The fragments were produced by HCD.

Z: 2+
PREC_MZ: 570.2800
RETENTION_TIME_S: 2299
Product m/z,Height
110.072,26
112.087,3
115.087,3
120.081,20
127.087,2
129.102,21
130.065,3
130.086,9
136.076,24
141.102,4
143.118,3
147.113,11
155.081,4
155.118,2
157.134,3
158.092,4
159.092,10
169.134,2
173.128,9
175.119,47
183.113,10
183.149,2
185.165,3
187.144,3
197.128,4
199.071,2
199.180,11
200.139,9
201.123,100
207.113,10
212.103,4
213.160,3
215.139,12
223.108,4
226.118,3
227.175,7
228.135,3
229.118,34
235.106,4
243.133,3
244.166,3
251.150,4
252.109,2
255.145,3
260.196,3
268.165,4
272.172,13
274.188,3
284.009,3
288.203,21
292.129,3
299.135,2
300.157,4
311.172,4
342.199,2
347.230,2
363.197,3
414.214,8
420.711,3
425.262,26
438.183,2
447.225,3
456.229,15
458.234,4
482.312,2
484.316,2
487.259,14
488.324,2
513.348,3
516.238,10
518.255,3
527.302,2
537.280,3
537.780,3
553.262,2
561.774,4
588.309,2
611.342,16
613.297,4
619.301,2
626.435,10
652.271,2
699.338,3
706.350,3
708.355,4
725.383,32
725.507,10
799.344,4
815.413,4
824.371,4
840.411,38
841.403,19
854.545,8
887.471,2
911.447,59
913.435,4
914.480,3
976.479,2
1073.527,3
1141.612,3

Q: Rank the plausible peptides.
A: {"DLADNWHIR": 0.90}

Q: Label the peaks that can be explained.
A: 175.119 is y1, 288.203 is y2, 425.262 is y3, 611.342 is y4, 725.383 is y5, 363.197 is y5^2, 840.411 is y6, 420.711 is y6^2, 911.447 is y7, 456.229 is y7^2, 229.118 is b2, 300.157 is b3, 158.092 is y1-NH3, 708.355 is y5-NH3, 447.225 is y7-H2O^2, 201.123 is a2, 561.774 is precursor-NH3^2, 251.150 is HI internal, 110.072 is H immonium, 112.087 is R-NH3 immonium, 159.092 is W immonium

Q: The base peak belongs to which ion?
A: m/z 201.123 is identified as a2, representing the first 2 residues (DL), charge 1+, minus CO.

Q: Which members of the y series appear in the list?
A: y1, y2, y3, y4, y5, y6 and y7.

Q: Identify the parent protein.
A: Chitobiosyldiphosphodolichol beta-mannosyltransferase (ALG1, Q9BT22), residues 202 to 210.